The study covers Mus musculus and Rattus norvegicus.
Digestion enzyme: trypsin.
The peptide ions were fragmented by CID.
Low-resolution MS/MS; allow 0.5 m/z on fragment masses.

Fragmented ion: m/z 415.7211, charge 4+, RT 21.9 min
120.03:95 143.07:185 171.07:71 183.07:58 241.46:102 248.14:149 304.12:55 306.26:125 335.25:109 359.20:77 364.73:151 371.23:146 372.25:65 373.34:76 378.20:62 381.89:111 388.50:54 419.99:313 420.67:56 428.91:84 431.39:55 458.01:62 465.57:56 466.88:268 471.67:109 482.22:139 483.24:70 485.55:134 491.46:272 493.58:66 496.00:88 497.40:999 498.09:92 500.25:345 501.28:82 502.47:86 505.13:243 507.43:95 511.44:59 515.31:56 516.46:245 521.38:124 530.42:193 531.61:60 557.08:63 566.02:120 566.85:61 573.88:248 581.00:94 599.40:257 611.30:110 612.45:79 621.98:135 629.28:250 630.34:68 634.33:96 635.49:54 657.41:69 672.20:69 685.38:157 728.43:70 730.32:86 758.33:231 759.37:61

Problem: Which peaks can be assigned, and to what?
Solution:
371.23 → y3 +SHK
500.25 → y4 +E
629.28 → y5 +E
728.43 → y6 +V
364.73 → y6++
428.91 → y7++ +Q
497.40 → y12+++
171.07 → b2 +GL
466.88 → b8++
516.46 → b9++ +V
581.00 → b10++ +E
482.22 → y4-H2O
611.30 → y5-H2O
419.99 → y7-H2O++
507.43 → b9-H2O++
120.03 → Imm-F
501.28 → y4 isotope

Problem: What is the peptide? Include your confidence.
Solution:
  GLETKFKQVEESHK [99%]

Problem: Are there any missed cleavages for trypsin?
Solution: The peptide has 2, after K5 and K7.

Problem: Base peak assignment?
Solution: You are looking at y12+++ at m/z 497.40, which corresponds to the last 12 residues (ETKFKQVEESHK), charge 3+.

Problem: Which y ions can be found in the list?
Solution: y3, y4, y5, y6, y7 and y12.

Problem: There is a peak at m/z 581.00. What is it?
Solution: The peak at m/z 581.00 is b10++: the first 10 residues (GLETKFKQVE), charge 2+.